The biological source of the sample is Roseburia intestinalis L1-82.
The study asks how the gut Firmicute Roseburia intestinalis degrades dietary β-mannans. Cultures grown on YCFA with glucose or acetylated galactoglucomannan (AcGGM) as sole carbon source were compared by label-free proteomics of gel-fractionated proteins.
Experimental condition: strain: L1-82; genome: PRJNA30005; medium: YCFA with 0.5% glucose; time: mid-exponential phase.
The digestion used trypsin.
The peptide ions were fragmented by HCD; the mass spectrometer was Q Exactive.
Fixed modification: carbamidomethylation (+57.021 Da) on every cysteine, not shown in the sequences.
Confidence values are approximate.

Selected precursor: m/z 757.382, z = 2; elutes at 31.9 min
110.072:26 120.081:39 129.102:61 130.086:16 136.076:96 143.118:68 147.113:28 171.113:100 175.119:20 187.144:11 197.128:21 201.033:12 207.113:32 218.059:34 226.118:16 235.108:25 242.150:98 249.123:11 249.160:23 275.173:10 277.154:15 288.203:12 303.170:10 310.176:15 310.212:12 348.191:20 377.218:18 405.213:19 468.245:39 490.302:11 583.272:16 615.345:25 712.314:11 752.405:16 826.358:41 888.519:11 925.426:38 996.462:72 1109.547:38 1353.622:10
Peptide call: GLAYLAVNEDGTYK (0.99)
Molecular formula: C68H104N16O23
Intensity explained: 74%
Bond coverage: 11 of 13
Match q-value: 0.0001
Species: Roseburia intestinalis
Measured neutral mass: 1512.749 Da
Order not shown by the fragments: G1-L2, G11-T12
Matched peaks: 129.102 is y(1)-18; 130.086 is y(1)-17; 136.076 is Y immonium; 143.118 is a(2); 147.113 is y(1); 171.113 is b(2); 207.113 is int AY-28; 235.108 is int AY; 242.150 is b(3); 249.160 is int YL-28; 277.154 is int YL; 310.176 is y(2); 348.191 is int LAY; 377.218 is a(4); 405.213 is b(4); 468.245 is y(4); 583.272 is y(5); 712.314 is y(6); 826.358 is y(7); 925.426 is y(8); 996.462 is y(9); 1109.547 is y(10)